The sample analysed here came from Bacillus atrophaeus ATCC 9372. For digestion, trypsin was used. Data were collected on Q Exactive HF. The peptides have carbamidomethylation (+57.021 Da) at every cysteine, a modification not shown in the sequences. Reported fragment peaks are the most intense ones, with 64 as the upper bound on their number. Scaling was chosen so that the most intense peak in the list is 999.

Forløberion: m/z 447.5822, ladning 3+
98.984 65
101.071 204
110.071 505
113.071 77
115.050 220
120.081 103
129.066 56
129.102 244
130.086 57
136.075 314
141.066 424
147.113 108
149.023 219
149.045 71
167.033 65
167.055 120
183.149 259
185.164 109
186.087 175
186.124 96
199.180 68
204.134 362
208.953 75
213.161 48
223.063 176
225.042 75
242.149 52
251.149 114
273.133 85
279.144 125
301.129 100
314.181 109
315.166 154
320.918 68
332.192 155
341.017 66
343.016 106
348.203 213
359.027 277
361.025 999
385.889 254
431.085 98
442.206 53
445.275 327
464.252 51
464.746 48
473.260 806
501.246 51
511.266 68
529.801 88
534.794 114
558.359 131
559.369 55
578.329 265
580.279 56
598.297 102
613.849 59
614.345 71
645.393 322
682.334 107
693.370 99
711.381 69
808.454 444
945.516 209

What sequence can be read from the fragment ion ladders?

The precursor appears at m/z 447.5822 with charge 3+; its neutral mass is 1339.725 Da.

y ions, from the C-terminus, starting at water plus a proton (19.018):
y1 147.113: +128.095 = K
y2 204.134: +57.021 = G
y3 332.192: +128.058 = Q
y4 445.275: +113.083 = L/I
y5 558.359: +113.084 = L/I
y6 645.393: +87.034 = S
y7 808.454: +163.061 = Y
y8 945.516: +137.062 = H
From the final y ion to the whole peptide (MH+): 395.22 = a gap, not read here

b series (read from the N-terminus; start 1.007, a proton):
b? 115.050: +114.043 = maybe N, or G + G
b? 186.087: +71.037 = A

The complement of y 945.516 lies 210.14 from b 186.087: possibly L/I + P (order not shown)

Combined: <gap 114.043>A<gap 210.14>HYSLLQGK. These steps give only the mass of each gap. L stands for leucine or isoleucine, which have the same mass.

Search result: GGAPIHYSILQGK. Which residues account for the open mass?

114.043 = GG (calculated 114.043)
210.14 = PI (calculated 210.137)
Peptide mass: 1339.725 Da (calculated).

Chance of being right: 0.99
Marked peaks: 101.071 (Imm-Q) | 110.071 (Imm-H) | 115.050 (b2) | 129.066 (int GA) | 129.102 (y1-H2O) | 130.086 (y1-NH3) | 136.075 (Imm-Y) | 147.113 (y1) | 186.087 (b3) | 186.124 (y2-H2O) | 204.134 (y2) | 242.149 (int LQ) | 251.149 (int IH) | 273.133 (int HY-CO) | 301.129 (int HY) | 314.181 (y3-H2O) | 315.166 (y3-NH3) | 332.192 (y3) | 348.203 (int PIH) | 385.889 (y10^3) | 445.275 (y4) | 464.252 (y8-H2O^2) | 464.746 (y8-NH3^2) | 473.260 (y8^2) | 501.246 (int IHYS) | 511.266 (int PIHY) | 529.801 (y9^2) | 558.359 (y5) | 578.329 (y10^2) | 598.297 (int PIHYS) | 613.849 (y11^2) | 614.345 (y11^2 M+1) | 645.393 (y6) | 711.381 (int PIHYSI) | 808.454 (y7) | 945.516 (y8)